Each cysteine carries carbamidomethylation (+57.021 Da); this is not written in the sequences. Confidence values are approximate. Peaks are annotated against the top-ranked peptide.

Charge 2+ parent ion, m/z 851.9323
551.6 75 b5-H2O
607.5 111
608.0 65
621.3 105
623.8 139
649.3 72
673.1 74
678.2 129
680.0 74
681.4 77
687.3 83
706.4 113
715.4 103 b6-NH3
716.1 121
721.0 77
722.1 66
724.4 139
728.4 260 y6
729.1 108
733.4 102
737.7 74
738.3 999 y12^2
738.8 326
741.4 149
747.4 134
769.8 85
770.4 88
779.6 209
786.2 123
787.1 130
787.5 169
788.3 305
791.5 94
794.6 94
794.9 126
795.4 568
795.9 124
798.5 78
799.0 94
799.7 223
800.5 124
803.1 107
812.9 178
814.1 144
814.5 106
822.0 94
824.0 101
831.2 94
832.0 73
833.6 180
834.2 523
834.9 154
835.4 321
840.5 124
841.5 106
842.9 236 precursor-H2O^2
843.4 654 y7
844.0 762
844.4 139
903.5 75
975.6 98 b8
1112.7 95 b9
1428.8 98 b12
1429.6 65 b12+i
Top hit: ARDLLYKDHNSDQK, 90%
PTMs: none; Theoretical neutral mass: 1701.8434 Da; Mass error: +3.9 ppm; Observed mass: 1701.850 Da; Order not shown by the fragments: A1-R2, D3-K7, N10-D12, Q13-K14

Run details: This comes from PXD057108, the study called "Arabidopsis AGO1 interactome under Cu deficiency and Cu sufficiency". Sample from Arabidopsis thaliana. Sample conditions: strain: Col-0; material: seedlings; time: 12 days growth; extract: Strep-Tactin affinity purification of TST-AGO1 complexes. Digestion of the proteins employed trypsin. MS/MS on Orbitrap Fusion, fragmentation by CID. MS2 resolution: low (0.5 m/z tolerance).